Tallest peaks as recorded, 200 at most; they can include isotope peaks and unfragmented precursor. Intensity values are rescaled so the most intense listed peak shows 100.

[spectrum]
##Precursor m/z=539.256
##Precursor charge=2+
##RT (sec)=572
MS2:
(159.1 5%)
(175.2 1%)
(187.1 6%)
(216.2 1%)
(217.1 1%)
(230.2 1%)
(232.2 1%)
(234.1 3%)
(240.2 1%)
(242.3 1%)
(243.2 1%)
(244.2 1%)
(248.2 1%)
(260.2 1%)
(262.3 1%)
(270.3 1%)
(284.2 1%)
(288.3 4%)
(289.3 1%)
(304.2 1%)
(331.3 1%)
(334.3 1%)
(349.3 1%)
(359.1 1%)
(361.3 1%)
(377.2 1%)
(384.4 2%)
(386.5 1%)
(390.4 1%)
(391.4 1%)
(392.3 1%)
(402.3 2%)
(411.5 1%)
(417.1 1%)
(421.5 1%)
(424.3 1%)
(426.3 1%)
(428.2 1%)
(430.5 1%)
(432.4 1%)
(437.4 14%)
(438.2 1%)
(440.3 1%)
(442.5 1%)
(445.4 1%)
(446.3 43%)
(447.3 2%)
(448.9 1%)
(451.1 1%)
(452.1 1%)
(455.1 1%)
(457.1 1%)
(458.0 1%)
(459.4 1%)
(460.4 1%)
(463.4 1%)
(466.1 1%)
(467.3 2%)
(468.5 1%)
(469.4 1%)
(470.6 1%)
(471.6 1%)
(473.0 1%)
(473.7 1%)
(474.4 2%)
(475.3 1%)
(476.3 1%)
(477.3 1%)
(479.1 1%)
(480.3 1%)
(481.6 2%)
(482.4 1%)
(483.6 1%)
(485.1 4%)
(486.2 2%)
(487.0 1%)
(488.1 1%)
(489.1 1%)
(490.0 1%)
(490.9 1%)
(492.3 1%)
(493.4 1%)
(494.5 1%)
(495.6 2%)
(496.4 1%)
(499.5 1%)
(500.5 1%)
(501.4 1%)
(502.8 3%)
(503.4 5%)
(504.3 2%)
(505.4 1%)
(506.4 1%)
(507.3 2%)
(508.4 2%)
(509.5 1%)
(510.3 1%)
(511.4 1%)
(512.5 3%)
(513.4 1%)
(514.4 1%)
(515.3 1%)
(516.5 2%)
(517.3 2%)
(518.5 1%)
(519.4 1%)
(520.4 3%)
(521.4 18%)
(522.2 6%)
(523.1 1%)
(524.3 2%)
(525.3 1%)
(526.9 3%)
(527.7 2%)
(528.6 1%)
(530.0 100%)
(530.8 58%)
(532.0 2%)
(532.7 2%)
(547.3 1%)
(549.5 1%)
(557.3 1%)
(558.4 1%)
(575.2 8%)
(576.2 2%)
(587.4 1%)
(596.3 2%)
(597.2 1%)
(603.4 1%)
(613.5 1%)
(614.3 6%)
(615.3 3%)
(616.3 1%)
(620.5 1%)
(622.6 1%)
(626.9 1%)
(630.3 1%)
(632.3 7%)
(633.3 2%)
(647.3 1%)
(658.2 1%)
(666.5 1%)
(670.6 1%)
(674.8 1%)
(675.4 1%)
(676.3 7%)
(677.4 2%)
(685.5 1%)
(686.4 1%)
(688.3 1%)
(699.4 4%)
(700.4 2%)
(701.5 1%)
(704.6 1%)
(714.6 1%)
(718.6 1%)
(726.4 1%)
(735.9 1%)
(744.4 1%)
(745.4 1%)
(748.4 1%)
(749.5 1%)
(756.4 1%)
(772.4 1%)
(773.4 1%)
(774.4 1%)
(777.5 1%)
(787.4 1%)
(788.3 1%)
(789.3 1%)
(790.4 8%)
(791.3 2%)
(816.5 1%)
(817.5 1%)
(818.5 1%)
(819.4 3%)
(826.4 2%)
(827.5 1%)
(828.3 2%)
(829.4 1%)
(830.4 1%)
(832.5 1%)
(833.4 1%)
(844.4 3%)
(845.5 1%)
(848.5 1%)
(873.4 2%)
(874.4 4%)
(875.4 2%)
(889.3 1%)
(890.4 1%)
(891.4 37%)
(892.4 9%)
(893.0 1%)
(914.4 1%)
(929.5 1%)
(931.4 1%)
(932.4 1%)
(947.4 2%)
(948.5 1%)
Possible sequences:
  SVTNTEPDSK - confident, 99%
Calculated mass: 1076.4986 Da | Intensity explained: 50% | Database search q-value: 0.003 | Precursor neutral mass: 1076.497 Da | Order not shown by the fragments: S1-V2, P7-D8, S9-K10
Assignments: 234.1 (y2 +SK), 575.2 (y5 +EPD), 676.3 (y6 +T), 790.4 (y7 +N), 891.4 (y8 +T), 187.1 (b2 +SV), 632.3 (b6), 844.4 (b8 +PD), 874.4 (y8-NH3), 437.4 (y8-H2O 2+), 614.3 (b6-H2O), 159.1 (a2), 446.3 (y4 or y8 2+), 530.0 (precursor-H2O 2+), 576.2 (y5 M+1), 633.3 (b6 M+1), 677.4 (y6 M+1), 791.3 (y7 M+1), 845.5 (b8 M+1), 875.4 (y8-NH3 M+1), 892.4 (y8 M+1)

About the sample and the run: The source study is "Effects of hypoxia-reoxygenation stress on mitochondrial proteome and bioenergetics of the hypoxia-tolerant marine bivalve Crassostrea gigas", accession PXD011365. Derived from Magallana gigas. The sample: material: gill mitochondria; extract: phosphoprotein-enriched mitochondrial proteins. Digested with trypsin. Fragmentation = CID. The fragment scans are low resolution (about ±0.5 m/z).